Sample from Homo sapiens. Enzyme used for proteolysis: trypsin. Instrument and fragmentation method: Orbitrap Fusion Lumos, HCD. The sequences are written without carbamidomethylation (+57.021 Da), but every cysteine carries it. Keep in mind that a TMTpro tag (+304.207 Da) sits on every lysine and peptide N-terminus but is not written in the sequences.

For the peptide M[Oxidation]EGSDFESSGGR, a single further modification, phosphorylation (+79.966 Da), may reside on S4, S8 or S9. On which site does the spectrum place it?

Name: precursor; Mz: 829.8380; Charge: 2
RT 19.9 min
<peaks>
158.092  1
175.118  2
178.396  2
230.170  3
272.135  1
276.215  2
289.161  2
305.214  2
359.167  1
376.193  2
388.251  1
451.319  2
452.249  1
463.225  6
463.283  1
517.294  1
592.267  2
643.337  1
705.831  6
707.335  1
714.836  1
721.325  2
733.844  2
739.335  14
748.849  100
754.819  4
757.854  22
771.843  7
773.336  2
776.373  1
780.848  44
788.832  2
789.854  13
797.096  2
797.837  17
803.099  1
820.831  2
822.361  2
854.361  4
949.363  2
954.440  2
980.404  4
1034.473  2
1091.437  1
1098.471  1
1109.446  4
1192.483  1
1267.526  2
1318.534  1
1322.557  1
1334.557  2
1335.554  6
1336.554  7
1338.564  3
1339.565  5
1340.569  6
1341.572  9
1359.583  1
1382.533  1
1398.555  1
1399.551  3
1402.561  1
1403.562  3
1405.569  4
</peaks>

S4, not S8, is consistent with y5 at 463.225, y7 at 739.335 and y8 at 854.361. The fragment evidence, y5 at 463.225, y7 at 739.335 and y8 at 854.361, agrees with S4 but not with S9. site: S4 | peptide: M[Oxidation]EGS[Phospho]DFESSGGR.

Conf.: secure, 99%
Fragment matches:
| m/z | ion |
|---|---|
| 780.848 | parent-H3PO4 2+ |
| 797.837 | parent-CH4SO 2+ |
| 739.335 | y7 |
| 463.225 | y5 |
| 854.361 | y8 |
| 980.404 | y10-H3PO4 |
| 1109.446 | y11-H3PO4 |
| 822.361 | b5-H3PO4 |
| 305.214 | tag ion |
| 175.118 | y1 |
| 376.193 | y4 |
| 592.267 | y6 |
| 820.831 | parent-H2O 2+ |
| 289.161 | y3 |
| 721.325 | y7-H2O |
| 1098.471 | b7-H3PO4 |
| 517.294 | b2-CH4SO |
| 272.135 | y3-NH3 |
| 452.249 | b1 |
| 359.167 | y4-NH3 |
| 707.335 | b4-H3PO4 |
| 158.092 | y1-NH3 |